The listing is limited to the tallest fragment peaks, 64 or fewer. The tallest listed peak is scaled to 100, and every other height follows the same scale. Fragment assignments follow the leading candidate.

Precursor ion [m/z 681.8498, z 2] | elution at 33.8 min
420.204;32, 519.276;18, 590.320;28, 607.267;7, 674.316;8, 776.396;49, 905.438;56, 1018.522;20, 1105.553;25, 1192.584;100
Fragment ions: 420.204 is y4, 519.276 is y5 +V, 590.320 is y6 +A, 776.396 is y7 +W, 905.438 is y8 +E, 1018.522 is y9 +L, 1105.553 is y10 +S, 1192.584 is y11 +S
Best match: AVSSLEWAVSEGK [99%]
PTMs: none | Formula: C60H95N15O21 | Calculated monoisotopic mass: 1361.6827 Da | Error: +1.7 ppm | Observed mass: 1361.685 Da | Residues the ladder does not order: A1-V2, S10-K13

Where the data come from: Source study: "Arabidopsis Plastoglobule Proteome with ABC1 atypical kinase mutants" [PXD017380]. Derived from Arabidopsis thaliana. Conditions of this sample: strain: Col-0; time: 2.5 weeks growth; medium: soil, 16 hour photoperiod. Proteolysis was carried out with trypsin. Mass spectrometer used: Q Exactive.